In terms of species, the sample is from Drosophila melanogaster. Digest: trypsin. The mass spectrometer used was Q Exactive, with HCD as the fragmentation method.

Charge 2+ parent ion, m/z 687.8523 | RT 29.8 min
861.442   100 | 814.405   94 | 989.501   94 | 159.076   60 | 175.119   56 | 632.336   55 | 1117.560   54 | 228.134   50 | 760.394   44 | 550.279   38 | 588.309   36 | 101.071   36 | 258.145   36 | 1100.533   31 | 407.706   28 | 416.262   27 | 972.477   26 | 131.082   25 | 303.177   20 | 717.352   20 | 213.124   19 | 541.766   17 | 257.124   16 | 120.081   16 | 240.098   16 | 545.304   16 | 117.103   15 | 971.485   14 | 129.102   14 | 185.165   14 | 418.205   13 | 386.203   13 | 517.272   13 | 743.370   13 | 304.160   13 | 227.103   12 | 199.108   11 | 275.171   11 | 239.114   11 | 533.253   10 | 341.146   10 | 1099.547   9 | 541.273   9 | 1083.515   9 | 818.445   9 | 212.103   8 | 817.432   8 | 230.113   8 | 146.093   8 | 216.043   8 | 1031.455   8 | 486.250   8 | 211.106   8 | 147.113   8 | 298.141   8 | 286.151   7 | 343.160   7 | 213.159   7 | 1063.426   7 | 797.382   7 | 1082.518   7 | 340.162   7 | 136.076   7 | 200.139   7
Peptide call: SAVQQTQSELQR, 99%
PTMs: none | Molecular formula: C55H95N19O22 | Mass error: +0.1 ppm | Intensity explained: 62% | Bond coverage: 10 of 11 | Protein match: Aluminum tubes, isoform G (alt, Q960Y8) | Residues: 522-533 | Protein's organism: Drosophila melanogaster | Observed mass: 1373.690 Da | Order not fixed by the main ion series: S1-A2
Peaks accounted for:
- y1, 175.12
- y2, 303.18
- y3, 416.26
- y4, 545.30
- y5, 632.34
- y6, 760.39
- y7, 861.44
- y8, 989.50
- y9, 1117.56
- b2, 159.08
- b3, 258.15
- b4, 386.20
- b7, 743.37
- y2-NH3, 286.15
- y8-H2O, 971.49
- y8-NH3, 972.48
- y8-H2O 2+, 486.25
- y9-H2O, 1099.55
- y9-NH3, 1100.53
- y9-H2O 2+, 550.28
- a2, 131.08
- internal VQ-CO, 200.14
- internal QT-H2O, 212.10
- internal VQ, 228.13
- internal QT, 230.11
- internal QQ, 257.12
- immonium Q, 101.07